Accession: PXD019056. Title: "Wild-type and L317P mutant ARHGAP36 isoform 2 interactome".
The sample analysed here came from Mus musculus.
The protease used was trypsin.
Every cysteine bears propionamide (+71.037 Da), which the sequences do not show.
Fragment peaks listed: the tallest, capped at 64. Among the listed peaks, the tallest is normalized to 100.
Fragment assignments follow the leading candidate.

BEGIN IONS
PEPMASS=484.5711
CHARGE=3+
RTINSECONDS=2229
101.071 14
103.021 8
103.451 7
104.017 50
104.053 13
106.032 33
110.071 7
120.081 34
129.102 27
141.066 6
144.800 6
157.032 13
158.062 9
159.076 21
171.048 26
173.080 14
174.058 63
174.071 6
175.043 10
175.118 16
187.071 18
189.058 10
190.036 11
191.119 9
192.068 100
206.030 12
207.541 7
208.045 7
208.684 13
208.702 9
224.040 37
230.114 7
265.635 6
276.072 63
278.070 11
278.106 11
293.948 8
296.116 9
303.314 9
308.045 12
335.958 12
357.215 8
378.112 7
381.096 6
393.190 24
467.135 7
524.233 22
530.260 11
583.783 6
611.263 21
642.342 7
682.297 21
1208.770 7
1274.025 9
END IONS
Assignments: 101.071 [Q immonium], 104.053 [M immonium], 159.076 [a2], 175.118 [y1], 187.071 [b2], 393.190 [y3], 524.233 [y4], 530.260 [b10^2+], 583.783 [y10^2+], 611.263 [y5], 642.342 [b6], 682.297 [y6]
ID: DAVKEVQASMMSR
Certainty: confident
PTMs: none | Formula: C58H102N18O21S2 | Mass error: +0.4 ppm | Share of listed intensity explained: 21% | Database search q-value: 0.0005 | From protein: Cytoskeleton-associated protein 4 (Ckap4, Q8BMK4) | Taxon: Mus musculus | Measured neutral mass: 1450.691 Da | Residues the ladder does not order: D1-A2, K4-V6, M11-S12